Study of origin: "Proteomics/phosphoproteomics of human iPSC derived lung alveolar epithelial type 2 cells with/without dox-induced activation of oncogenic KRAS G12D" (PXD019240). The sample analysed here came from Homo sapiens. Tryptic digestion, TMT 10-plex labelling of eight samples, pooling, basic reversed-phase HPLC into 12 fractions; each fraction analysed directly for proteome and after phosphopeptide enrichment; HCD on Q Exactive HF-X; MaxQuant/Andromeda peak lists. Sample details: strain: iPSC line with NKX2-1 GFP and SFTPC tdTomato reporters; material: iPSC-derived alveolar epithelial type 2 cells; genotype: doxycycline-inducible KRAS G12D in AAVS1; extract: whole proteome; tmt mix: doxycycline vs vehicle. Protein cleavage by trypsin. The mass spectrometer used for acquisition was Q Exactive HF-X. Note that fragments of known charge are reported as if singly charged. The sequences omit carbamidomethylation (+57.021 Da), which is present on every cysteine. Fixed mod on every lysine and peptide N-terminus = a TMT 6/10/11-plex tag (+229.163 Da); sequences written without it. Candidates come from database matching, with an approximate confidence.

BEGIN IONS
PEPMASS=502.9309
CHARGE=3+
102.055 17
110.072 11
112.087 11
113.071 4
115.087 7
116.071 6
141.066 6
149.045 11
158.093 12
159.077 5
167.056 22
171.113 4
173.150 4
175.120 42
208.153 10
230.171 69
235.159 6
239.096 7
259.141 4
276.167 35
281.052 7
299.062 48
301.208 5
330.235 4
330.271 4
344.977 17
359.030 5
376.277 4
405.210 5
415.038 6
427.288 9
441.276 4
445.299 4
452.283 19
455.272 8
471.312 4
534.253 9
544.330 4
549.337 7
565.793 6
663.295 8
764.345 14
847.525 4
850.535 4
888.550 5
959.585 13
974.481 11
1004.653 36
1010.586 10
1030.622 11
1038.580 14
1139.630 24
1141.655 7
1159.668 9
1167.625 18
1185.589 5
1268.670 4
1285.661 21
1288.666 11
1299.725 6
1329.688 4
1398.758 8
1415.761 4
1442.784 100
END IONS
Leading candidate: M[+15.9949]RPLTEEETR
Assignment confidence: 0.99
Modified residues: oxidation on M1; Calculated monoisotopic mass: 1505.7711 Da; Mass error: -0.1 ppm; Share of listed intensity explained: 34%; Bonds covered: 8 of 9; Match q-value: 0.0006; Protein: 60S ribosome subunit biogenesis protein NIP7 homolog (NIP7, Q9Y221); Neutral mass: 1505.771 Da
Annotation: {"immonium E": 102.055, "immonium R-NH3": 112.087, "y1-NH3+": 158.093, "y1+": 175.120, "intact tag": 230.171, "y2-NH3+": 259.141, "y2+": 276.167, "y3+": 405.210, "y4+": 534.253, "y9++": 565.793, "y5+": 663.295, "y6+": 764.345, "y8+": 974.481, "b7-CH4SO+": 1038.580, "b8-CH4SO+": 1167.625, "b9-CH4SO+": 1268.670}